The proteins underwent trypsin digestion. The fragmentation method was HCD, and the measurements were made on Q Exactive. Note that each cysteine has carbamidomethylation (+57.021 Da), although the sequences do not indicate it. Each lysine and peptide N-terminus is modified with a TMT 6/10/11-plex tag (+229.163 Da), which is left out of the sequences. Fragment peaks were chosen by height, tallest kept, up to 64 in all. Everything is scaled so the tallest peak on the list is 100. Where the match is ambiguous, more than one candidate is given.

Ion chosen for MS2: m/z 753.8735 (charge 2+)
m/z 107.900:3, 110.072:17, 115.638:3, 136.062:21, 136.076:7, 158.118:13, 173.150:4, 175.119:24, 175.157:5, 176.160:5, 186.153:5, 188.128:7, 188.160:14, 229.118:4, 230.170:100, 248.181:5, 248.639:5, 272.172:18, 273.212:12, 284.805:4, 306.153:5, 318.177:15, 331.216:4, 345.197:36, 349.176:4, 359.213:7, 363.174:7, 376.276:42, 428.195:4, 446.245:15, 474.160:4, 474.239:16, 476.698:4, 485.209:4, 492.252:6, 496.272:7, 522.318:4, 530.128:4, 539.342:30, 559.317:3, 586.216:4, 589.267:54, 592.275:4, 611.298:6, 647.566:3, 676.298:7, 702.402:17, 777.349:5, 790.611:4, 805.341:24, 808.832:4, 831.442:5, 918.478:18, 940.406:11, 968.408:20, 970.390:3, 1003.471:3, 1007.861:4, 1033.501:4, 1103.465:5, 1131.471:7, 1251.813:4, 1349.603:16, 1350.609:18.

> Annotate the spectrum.
376.28 y1+ +K, 539.34 y2+ +Y, 702.40 y3+ +Y, 831.44 y4+ +E, 918.48 y5+ +S, 1033.50 y6+ +D, 345.20 b1+ +N[Deamidated], 474.24 b2+ +E, 589.27 b3+ +D, 676.30 b4+ +S, 805.34 b5+ +E, 968.41 b6+ +Y, 1131.47 b7+ +Y, 446.25 a2+, 777.35 a5+, 940.41 a6+, 136.08 imm. Y, 230.17 cleaved tag

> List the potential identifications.
N[Deamidated]EDSEYYK (prob. 99%)

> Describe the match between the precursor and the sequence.
The m/z calculates to 753.8719, so the error is +2.2 ppm.

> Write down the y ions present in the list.
y1, y2, y3, y4, y5 and y6.

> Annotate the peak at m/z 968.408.
Peak m/z 968.408 -> b6+: the first 6 residues (NEDSEY), charge 1+.

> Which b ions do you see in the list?
b1, b2, b3, b4, b5, b6 and b7.